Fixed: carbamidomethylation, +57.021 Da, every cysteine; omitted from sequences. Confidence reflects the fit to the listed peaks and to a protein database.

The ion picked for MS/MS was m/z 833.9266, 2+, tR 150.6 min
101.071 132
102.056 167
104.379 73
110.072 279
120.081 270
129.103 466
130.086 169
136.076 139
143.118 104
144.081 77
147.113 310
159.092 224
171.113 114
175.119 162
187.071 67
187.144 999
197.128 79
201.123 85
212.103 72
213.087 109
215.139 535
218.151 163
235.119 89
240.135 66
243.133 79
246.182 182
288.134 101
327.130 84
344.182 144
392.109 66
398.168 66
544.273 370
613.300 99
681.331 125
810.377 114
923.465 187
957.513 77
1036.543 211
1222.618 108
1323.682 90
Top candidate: TLETWLLEHPNDAK (confidence 99%)
Modified residues: none
Chemical formula: C75H115N19O24
Error: +1.4 ppm
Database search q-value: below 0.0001
From protein: DNA gyrase subunit B (gyrB, A0ABR4RHH0)
Position in protein: 370-383
Protein's organism: Bordetella bronchiseptica
Explained peaks:
102.056 E immonium
110.072 H immonium
129.103 y1-H2O
130.086 y1-NH3
147.113 y1
159.092 W immonium
187.071 internal DA
187.144 a2
197.128 b2-H2O
201.123 y2-NH3
212.103 internal PN
215.139 b2
218.151 y2
235.119 internal HP
243.133 internal LE
288.134 internal TW
327.130 internal PND
344.182 b3
398.168 internal PNDA
544.273 y5
613.300 b5-H2O
681.331 y6
810.377 y7
923.465 y8
1036.543 y9
1222.618 y10
1323.682 y11

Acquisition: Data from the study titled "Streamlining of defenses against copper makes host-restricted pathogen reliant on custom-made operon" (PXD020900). Derived from Bordetella bronchiseptica. Sample details: material: cells; medium: Stainer-Scholte medium. Digestion protease: trypsin. The experiment used Q Exactive as its mass spectrometer.